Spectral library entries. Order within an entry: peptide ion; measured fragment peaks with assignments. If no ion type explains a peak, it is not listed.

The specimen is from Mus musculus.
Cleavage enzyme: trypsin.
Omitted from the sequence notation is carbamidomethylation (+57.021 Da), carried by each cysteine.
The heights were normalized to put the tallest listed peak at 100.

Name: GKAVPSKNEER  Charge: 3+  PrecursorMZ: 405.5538
143.118 31 internal AV-CO
169.097 9 b2-NH3
171.112 13 internal AV
175.119 20 y1
185.092 8 internal PS
186.124 22 b2
239.148 12 b3-H2O
257.159 6 b3
304.160 18 y2
313.185 8 internal PSK
338.176 5 y5++
356.227 15 b4
373.180 7 y6-NH3++
381.690 7 y6++
399.873 7 precursor-NH3+++
421.205 9 y7-H2O++
421.710 9 y7-NH3++
430.216 100 y7++
433.204 9 y3
479.752 6 y8++
515.270 10 y9++
547.247 39 y4
556.272 7 internal PSKNE
675.352 19 y5
762.370 27 y6
859.426 39 y7
P(correct): 0.99

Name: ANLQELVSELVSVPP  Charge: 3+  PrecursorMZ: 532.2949
102.055 4 imm. E
116.071 15 y1
169.061 2 b2-NH3
186.087 10 b2
199.071 2 internal SE-H2O
213.123 100 y2
217.082 4 internal SE
242.150 3 internal LQ
243.134 2 internal EL
258.109 3 internal QE
299.170 4 b3
330.167 5 internal SEL
371.192 4 internal LQE
427.227 2 b4
429.235 2 internal ELVS
470.262 3 internal QELV
539.243 5 b5-NH3
556.273 8 b5
652.332 6 b6-NH3
669.355 6 b6
751.400 5 b7-NH3
768.425 4 b7
966.496 2 b9-H2O
967.484 2 b9-NH3
984.507 2 b9
P(correct): 0.99

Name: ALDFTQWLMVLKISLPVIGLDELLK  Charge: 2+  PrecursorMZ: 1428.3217
129.102 28 y1-H2O
230.112 23 internal TQ
300.154 29 b3
373.279 33 y3
415.183 20 internal GLDE
502.325 29 y4
617.355 30 y5
676.323 32 b6
787.455 56 y7
862.406 44 b7
900.537 24 y8
975.484 42 b8
1096.656 100 y10
1106.537 26 b9
1205.593 31 b10
1209.750 22 y11
1296.765 58 y12
1409.852 21 y13
1410.859 27 y13 13C
1537.934 27 y14
1651.012 31 y15
1652.021 56 y15 13C
P(correct): 0.99

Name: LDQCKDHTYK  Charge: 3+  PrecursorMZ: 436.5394
110.072 22 imm. H
129.102 100 y1-H2O
130.086 36 y1-NH3
136.076 13 imm. Y
147.113 45 y1
201.123 25 a2
229.118 13 b2
244.094 14 internal DQ
310.176 22 y2
411.226 13 y3
476.219 13 y7++
530.272 22 y4-H2O
531.244 19 y8-H2O++
531.738 34 y8-NH3++
548.284 14 y4
588.758 14 y9-H2O++
597.763 38 y9++
663.307 11 y5
791.408 12 y6
951.436 14 y7
P(correct): 0.99